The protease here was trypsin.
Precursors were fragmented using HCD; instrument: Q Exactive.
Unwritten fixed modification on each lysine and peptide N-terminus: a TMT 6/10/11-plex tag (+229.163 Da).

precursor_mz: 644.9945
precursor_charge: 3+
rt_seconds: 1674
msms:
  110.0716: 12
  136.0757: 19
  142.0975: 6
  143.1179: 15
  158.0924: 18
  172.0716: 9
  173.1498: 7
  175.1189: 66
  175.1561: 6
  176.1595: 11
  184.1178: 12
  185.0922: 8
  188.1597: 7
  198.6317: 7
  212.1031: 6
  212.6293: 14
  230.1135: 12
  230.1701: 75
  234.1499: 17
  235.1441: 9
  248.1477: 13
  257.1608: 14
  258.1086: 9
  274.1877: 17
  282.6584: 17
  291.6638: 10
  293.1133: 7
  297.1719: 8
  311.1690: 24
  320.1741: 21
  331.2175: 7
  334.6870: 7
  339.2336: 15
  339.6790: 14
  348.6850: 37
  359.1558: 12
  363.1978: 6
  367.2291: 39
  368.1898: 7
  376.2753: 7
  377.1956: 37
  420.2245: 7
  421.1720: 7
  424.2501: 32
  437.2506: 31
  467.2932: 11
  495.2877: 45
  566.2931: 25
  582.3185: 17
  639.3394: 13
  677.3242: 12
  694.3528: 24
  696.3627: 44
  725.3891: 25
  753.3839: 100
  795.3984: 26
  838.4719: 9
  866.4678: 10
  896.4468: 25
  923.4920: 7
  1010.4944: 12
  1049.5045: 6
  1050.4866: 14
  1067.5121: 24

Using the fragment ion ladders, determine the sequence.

The precursor m/z of 644.9945 at charge 3+ translates to a neutral mass of 1931.962 Da.

With water plus a proton (19.018) as the starting point, the y ladder from the C-terminus reads:
y1 175.1189: +156.1011 = R
y2 274.1877: +99.0688 = V
y3 437.2506: +163.0629 = Y
y4 566.2931: +129.0425 = E
y5 694.3528: +128.0597 = Q
y6 795.3984: +101.0456 = T
y7 896.4468: +101.0484 = T
y8 1010.4944: +114.0476 = N
y9 1067.5121: +57.0177 = G
Mass difference, last y ion to MH+: 865.46 = a stretch of undetermined residues

The b series is read from the N-terminus and starts from a proton (1.007):
b1 367.2291: +366.2218 = H with the terminal +229.16
b2 424.2501: +57.0210 = G
b3 495.2877: +71.0376 = A
b4 582.3185: +87.0308 = S
b5 639.3394: +57.0209 = G
b6 696.3627: +57.0233 = G
b7 753.3839: +57.0212 = G
b8 866.4678: +113.0839 = L/I
b9 923.4920: +57.0242 = G

The matching peptide is HGASGGGIGNTTQEYVR; 1931.965 Da is its calculated mass. Note that the steps do not separate L from I.

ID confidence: firm, 99%
Assigned peaks:
ion	m/z
imm(H)	110.0716
imm(Y)	136.0757
y1-NH3	158.0924
int(GN)	172.0716
y1	175.1189
b1²⁺	184.1178
int(TQ-H2O)	212.1031
b2²⁺	212.6293
int(TQ)	230.1135
whole tag	230.1701
b3²⁺	248.1477
y2-NH3	257.1608
int(QE)	258.1086
y2	274.1877
b4-H2O²⁺	282.6584
b4²⁺	291.6638
int(EY)	293.1133
b5-H2O²⁺	311.1690
b5²⁺	320.1741
a1	339.2336
b6-H2O²⁺	339.6790
b6²⁺	348.6850
int(TQE)	359.1558
b1	367.2291
b7-H2O²⁺	368.1898
b7²⁺	377.1956
y3-NH3	420.2245
int(QEY)	421.1720
b2	424.2501
y3	437.2506
a3	467.2932
b3	495.2877
y4	566.2931
b4	582.3185
b5	639.3394
y5-NH3	677.3242
y5	694.3528
b6	696.3627
a7	725.3891
b7	753.3839
y6	795.3984
a8	838.4719
b8	866.4678
y7	896.4468
b9	923.4920
y8	1010.4944
y9-H2O	1049.5045
y9-NH3	1050.4866
y9	1067.5121